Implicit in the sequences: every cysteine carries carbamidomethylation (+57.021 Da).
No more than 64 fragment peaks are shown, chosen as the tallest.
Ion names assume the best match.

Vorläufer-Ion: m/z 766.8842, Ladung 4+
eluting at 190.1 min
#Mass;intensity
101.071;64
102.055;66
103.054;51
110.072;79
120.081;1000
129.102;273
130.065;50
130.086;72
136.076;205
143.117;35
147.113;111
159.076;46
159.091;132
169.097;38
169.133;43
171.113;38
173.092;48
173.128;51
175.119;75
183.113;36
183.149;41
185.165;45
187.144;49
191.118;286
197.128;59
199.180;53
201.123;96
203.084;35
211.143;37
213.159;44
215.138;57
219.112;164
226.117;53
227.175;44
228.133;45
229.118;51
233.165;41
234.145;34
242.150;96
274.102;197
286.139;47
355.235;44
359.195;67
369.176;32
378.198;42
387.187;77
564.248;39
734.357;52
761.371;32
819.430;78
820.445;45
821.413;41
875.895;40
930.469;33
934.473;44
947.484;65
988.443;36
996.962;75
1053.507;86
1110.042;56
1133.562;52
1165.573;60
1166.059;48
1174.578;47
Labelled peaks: 147.113 [y1]; 234.145 [y2]; 378.198 [y4]; 819.430 [y8]; 947.484 [y9]; 1133.562 [y10]; 875.895 [y15^2]; 996.962 [y17^2]; 1053.507 [y18^2]; 1110.042 [y19^2]; 219.112 [b2]; 129.102 [y1-18]; 130.086 [y1-17]; 930.469 [y9-17]; 988.443 [y17-17^2]; 1165.573 [y20-17^2]; 191.118 [a2]; 159.076 [internal TG]; 173.092 [internal AT]; 199.180 [internal II-28]; 201.123 [internal DI-28]; 227.175 [internal II]; 228.133 [internal IN]; 229.118 [internal DI]; 242.150 [internal IQ]; 274.102 [internal TGD]; 286.139 [internal GDI]; 355.235 [internal IIQ]; 387.187 [internal TGDI]; 101.071 [imm Q]; 102.055 [imm E]; 120.081 [imm F]; 159.091 [imm W]
What it could be:
* FATGDIIQIINKDDSNWWQGRVEGSSK - 90%
PTMs: none; Monoisotopic mass: 3063.5050 Da; Share of listed intensity explained: 70%; Backbone bonds with an ion: 11 of 26; Organism: Homo sapiens; Stretches of unproven order: F1-A2, T3-Q8, N11-K12, D13-W17, G20-E23, G24-S25

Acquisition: Sample organism: Homo sapiens. Conditions of this sample: material: peripheral blood mononuclear cells; treatment: inflammatory stimulation; extract: cytoplasmic protein fraction; method: Q Exactive, shotgun LC-MS/MS. Protease used: trypsin. The peptide ions were fragmented by HCD.